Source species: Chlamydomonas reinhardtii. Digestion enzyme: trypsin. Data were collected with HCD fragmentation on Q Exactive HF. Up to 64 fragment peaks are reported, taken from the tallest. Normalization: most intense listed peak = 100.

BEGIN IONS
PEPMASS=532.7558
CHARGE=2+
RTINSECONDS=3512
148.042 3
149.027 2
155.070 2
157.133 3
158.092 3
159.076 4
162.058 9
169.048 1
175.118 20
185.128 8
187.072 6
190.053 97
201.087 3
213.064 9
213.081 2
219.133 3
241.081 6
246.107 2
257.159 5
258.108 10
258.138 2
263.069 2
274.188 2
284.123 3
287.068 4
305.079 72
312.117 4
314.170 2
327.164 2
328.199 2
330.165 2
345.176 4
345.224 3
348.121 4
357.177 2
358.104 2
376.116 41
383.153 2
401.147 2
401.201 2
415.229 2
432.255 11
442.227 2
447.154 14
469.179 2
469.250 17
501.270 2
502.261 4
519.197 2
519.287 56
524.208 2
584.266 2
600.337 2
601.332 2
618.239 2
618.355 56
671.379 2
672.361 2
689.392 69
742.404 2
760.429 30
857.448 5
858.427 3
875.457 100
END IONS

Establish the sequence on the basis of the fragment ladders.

The precursor, m/z 532.7558 with charge state 2+, has neutral mass 1063.497 Da.

Reading the y ions from the C-terminus, with water plus a proton (19.018) as the start:
y1 175.118: +156.100 = R
y2 274.188: +99.070 = V
y3 345.224: +71.036 = A
y4 432.255: +87.031 = S
y5 519.287: +87.032 = S
y6 618.355: +99.068 = V
y7 689.392: +71.037 = A
y8 760.429: +71.037 = A
y9 875.457: +115.028 = D
Gap between the last y ion and the whole peptide (MH+): 189.05 = M(+15.99) with the terminal +42.01

Start at 1.007 (a proton) and follow the b series from the N-terminus:
b1 190.053: +189.046 = M(+15.99) with the terminal +42.01
b2 305.079: +115.026 = D
b3 376.116: +71.037 = A
b4 447.154: +71.038 = A

Matched to (ac)-M(ox)DAAVSSAVR, 1063.497 Da calc.

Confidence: almost certain
Fragment assignments: 175.118 = y1, 274.188 = y2, 345.224 = y3, 432.255 = y4, 519.287 = y5, 618.355 = y6, 689.392 = y7, 760.429 = y8, 875.457 = y9, 190.053 = b1, 305.079 = b2, 376.116 = b3, 447.154 = b4, 158.092 = y1-NH3, 257.159 = y2-NH3, 328.199 = y3-NH3, 415.229 = y4-NH3, 502.261 = y5-NH3, 601.332 = y6-NH3, 671.379 = y7-H2O, 672.361 = y7-NH3, 857.448 = y9-H2O, 858.427 = y9-NH3, 241.081 = b2-CH4SO, 287.068 = b2-H2O, 312.117 = b3-CH4SO, 358.104 = b3-H2O, 383.153 = b4-CH4SO, 162.058 = a1, 348.121 = a3, 159.076 = internal-SA, 187.072 = internal-DA, 246.107 = internal-SSA, 258.108 = internal-DAA, 345.176 = internal-AVSS, 357.177 = internal-DAAV